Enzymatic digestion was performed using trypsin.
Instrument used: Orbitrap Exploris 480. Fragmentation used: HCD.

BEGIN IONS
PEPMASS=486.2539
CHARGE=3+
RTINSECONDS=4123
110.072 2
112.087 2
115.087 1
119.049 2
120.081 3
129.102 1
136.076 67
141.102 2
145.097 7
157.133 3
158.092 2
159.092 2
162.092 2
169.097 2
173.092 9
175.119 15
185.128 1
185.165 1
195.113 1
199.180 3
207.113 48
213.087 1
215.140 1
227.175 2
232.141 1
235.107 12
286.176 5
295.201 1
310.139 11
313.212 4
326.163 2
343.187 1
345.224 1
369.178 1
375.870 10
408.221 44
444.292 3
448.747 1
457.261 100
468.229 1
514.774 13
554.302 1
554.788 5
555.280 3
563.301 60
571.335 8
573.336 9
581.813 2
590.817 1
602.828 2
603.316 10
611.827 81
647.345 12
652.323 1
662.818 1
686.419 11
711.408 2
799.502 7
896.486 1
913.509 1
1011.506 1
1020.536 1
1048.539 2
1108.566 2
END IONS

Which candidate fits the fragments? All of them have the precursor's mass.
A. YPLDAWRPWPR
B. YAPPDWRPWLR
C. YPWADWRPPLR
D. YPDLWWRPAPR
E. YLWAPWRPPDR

YAPPDWRPWLR (B). Per candidate, the matched b and y ions number 3 for A, 9 for B, 2 for C, 2 for D and 2 for E.

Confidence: 99%
Identified fragments: 457.261 -> y6^2, 611.827 -> y9^2, 136.076 -> Imm-Y, 563.301 -> y8^2, 207.113 -> a2, 408.221 -> y9^3, 175.119 -> y1, 514.774 -> y7^2, 647.345 -> y10^2, 235.107 -> b2, 310.139 -> PPD internal, 603.316 -> y9-NH3^2, 375.870 -> y8^3, 571.335 -> y4, 554.788 -> y8-NH3^2, 158.092 -> y1-NH3, 602.828 -> y9-H2O^2, 1108.566 -> y8-NH3, 159.092 -> Imm-W, 141.102 -> AP-CO internal, 112.087 -> Imm-R-NH3, 169.097 -> AP internal, 448.747 -> y6-NH3^2, 213.087 -> PD internal, 913.509 -> y6, 896.486 -> y6-NH3, 652.323 -> PPDWR internal, 195.113 -> PP internal, 343.187 -> WR internal, 1011.506 -> y7-NH3